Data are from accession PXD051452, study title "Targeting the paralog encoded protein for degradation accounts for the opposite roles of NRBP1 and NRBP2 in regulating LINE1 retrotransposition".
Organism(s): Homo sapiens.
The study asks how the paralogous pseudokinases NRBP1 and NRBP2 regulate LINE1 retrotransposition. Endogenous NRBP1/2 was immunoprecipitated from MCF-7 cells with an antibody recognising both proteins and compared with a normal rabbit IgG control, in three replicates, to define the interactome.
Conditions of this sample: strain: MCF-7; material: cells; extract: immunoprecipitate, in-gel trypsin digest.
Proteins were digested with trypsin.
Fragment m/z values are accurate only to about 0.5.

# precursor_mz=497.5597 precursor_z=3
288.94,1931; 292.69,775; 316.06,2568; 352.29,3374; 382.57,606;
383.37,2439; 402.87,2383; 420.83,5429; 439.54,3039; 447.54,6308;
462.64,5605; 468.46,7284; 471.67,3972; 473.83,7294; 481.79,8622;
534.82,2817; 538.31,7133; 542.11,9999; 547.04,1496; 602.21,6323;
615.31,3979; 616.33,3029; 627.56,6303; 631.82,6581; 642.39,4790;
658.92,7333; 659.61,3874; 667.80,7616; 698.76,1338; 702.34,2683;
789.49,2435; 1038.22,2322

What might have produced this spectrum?
SSSM(ox)ELHREENR
Estimated confidence: very high
Next best: none found

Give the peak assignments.
y_2 288.94, y_4 547.04, y_5++ 352.29, y_6++ 420.83, y_8++ 542.11, y_9++ 615.31, y_11++ 702.34, b_5 538.31, b_10++ 602.21, y_10+++ or b_11+++ 439.54, y_10++ or b_11++ 658.92

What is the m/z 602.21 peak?
The ion at m/z 602.21 is b_10++, corresponding to the first 10 residues (SSSMELHREE), charge 2+.

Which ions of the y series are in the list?
y2, y4, y5, y6, y8, y9 and y11.